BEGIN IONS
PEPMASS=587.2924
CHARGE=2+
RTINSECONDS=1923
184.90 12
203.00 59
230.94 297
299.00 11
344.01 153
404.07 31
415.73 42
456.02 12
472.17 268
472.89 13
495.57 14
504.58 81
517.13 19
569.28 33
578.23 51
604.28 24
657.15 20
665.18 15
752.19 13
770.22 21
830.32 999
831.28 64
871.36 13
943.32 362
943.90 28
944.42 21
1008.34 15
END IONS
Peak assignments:
y3	404.07
y4	517.13
y5	604.28
y7	830.32
y7++	415.73
y8	943.32
y8++	472.17
b2	230.94
b3	344.01
b6	657.15
b7	770.22
b8	871.36
b9	1008.34
b9++	504.58
a2	203.00
precursor-H2O++	578.23
y7 M+1	831.28
Top hit: TELPESITHF (confidence 99%)
Mods: none | Chemical formula: C53H80N12O18 | Theoretical neutral mass: 1172.5714 Da | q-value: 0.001 | Protein: Elongation factor 2 (fusA, Q9HM85) | Order not fixed by the main ion series: T1-E2, P4-E5

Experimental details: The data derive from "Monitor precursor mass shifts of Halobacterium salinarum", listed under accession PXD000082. The study's record names Halobacterium salinarum and Homo sapiens. Recorded for this sample: strain: NRC-1; material: gas vesicle-depleted cell lysate; medium: complex Halobacterium medium with trace metals (CM+). Digestion: trypsin. MS instrument: LTQ Orbitrap | fragmentation: CID. Fragment masses are of low resolution, good to about 0.5 m/z.